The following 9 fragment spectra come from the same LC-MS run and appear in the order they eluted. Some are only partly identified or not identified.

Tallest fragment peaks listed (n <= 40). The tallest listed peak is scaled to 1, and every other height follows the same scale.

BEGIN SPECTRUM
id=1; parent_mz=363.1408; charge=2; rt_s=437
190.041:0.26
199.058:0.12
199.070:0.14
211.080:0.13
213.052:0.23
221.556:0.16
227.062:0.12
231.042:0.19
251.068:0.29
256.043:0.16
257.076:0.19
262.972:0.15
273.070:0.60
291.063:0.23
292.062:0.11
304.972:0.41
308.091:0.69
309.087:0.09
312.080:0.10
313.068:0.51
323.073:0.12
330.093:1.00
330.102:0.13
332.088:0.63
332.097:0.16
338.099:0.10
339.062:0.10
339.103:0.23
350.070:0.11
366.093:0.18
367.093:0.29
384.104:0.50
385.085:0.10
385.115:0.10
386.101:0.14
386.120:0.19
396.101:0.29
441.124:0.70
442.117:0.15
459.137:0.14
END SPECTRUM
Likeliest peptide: unidentified

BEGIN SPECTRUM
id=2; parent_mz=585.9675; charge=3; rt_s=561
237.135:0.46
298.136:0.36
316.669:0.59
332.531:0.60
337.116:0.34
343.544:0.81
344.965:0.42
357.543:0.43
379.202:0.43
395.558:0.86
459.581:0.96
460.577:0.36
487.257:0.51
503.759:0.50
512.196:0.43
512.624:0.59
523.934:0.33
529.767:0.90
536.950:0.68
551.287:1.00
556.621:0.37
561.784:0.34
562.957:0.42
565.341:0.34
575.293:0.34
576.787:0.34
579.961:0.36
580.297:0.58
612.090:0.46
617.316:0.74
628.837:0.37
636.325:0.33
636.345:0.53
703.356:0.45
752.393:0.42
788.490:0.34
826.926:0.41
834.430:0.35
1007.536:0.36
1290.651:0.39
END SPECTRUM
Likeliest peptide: APEPKKPEENPASKFS
Probability: 0.50
Other contenders: n/a
Peak assignments: 636.345 is y6; 617.316 is y11 2+; 298.136 is b3; 503.759 is b9 2+; 752.393 is b14 2+; 834.430 is y15-NH3 2+; 636.325 is b12-NH3 2+; 579.961 is prec-H2O 3+; 580.297 is prec-NH3 3+

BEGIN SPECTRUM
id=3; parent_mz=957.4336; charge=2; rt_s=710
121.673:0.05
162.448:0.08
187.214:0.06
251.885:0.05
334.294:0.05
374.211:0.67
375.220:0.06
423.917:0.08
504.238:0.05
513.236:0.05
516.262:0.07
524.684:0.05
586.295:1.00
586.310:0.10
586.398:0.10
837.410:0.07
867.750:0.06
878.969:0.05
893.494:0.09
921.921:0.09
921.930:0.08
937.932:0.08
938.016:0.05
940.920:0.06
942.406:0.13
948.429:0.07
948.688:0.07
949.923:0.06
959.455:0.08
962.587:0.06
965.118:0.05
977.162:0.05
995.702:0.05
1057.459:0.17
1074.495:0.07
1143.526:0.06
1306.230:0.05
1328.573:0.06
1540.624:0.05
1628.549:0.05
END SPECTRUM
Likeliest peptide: (+42.01)-AEAAAGEAGASERDPDAGRA
Probability: 0.60
Other contenders: n/a
Peak assignments: 374.211 is y4; 586.295 is y6; 513.236 is b6; 1057.459 is b12; 1328.573 is b14; 1540.624 is b16; 948.429 is prec-H2O 2+

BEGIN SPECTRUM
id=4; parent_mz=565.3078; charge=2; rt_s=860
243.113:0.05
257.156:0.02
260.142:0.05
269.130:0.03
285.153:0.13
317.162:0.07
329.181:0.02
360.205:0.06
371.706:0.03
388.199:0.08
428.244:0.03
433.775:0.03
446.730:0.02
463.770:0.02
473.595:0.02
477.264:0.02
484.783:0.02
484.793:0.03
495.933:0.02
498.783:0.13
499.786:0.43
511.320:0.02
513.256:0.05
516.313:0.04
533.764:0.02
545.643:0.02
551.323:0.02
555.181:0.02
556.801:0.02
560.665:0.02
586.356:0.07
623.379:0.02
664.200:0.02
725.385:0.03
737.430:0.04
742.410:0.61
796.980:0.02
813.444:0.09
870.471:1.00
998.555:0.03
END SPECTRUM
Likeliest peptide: MKGAPERILD
Probability: 0.98
Other contenders: n/a
Modifications: none
Error: +4.3 ppm
Intensity explained: 78%
Peak assignments: 516.313 is y4; 742.410 is y6; 371.706 is y6 2+; 813.444 is y7; 870.471 is y8; 998.555 is y9; 499.786 is y9 2+; 260.142 is b2; 317.162 is b3; 388.199 is b4; 498.783 is b9 2+; 725.385 is y6-NH3; 243.113 is b2-NH3; 360.205 is a4; 556.801 is prec-NH3 2+

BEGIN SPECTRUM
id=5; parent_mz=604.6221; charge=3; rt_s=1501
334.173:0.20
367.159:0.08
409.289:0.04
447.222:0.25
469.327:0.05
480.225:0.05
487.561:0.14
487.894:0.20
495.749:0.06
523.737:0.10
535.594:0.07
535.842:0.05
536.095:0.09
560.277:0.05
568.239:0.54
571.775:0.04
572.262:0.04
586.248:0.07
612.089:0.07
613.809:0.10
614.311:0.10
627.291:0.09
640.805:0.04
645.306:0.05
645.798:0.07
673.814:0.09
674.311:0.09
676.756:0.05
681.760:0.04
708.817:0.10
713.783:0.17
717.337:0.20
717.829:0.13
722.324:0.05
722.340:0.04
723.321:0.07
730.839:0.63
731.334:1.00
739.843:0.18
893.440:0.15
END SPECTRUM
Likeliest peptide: QPASSDPHRSPFGNPFA
Probability: 0.55
Other contenders: n/a
Peak assignments: 334.173 is y3; 613.809 is y11 2+; 586.248 is b6; 739.843 is b14 2+; 367.159 is b4-NH3; 568.239 is b6-H2O; 480.225 is b9-NH3 2+; 523.737 is b10-NH3 2+; 571.775 is b11-H2O 2+; 572.262 is b11-NH3 2+; 645.306 is b12-H2O 2+; 645.798 is b12-NH3 2+; 673.814 is b13-H2O 2+; 674.311 is b13-NH3 2+; 730.839 is b14-H2O 2+; 731.334 is b14-NH3 2+; 614.311 is y11 2+ 13C

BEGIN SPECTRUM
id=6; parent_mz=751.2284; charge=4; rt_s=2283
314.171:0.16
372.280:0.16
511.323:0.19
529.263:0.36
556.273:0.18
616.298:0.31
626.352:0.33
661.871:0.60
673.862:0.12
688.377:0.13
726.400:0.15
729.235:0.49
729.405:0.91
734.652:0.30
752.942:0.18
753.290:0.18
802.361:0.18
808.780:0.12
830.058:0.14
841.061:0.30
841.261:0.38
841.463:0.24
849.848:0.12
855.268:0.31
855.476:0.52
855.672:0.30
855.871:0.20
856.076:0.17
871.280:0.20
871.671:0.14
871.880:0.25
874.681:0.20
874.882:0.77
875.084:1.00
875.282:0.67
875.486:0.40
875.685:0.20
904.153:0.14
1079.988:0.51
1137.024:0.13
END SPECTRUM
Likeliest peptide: unassigned

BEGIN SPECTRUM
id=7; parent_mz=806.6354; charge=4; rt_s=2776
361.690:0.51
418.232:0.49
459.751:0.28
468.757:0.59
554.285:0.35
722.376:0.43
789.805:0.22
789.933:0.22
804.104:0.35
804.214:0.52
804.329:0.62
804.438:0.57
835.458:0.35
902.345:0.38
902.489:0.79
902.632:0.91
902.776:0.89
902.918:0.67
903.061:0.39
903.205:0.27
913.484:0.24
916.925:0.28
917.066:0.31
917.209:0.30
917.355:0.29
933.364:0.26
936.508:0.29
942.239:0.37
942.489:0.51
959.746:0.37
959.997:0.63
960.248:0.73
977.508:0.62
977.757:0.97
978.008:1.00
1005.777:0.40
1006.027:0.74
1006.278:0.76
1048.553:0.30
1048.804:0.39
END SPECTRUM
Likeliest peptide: no reliable match

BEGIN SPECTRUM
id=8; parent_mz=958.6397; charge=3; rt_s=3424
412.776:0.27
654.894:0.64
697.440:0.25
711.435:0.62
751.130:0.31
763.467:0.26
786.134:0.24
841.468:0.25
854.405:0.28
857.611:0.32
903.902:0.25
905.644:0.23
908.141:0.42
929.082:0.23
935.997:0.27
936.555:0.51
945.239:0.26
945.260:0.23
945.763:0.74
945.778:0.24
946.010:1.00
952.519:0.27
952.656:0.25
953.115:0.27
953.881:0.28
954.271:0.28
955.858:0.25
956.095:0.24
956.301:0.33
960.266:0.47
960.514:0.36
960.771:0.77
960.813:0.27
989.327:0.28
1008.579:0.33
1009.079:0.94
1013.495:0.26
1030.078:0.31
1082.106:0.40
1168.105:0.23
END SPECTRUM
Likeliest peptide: no peptide assigned

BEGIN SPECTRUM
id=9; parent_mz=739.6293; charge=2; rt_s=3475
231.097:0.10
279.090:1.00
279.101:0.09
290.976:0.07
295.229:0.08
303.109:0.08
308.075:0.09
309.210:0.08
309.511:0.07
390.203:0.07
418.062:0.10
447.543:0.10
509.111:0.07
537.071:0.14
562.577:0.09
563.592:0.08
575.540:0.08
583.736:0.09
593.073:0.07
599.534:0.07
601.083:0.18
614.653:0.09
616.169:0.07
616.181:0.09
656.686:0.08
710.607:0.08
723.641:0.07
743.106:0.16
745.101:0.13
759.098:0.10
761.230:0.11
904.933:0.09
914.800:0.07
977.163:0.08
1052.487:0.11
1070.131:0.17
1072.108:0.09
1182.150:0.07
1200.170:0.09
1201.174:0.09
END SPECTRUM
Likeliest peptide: unassigned

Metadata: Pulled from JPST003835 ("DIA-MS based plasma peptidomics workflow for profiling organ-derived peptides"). Organism of origin: Mus musculus. Sample details: material: kidney; extract: endogenous peptide extract. Data were acquired on peptides that had not been treated with a protease. Data were collected on timsTOF HT.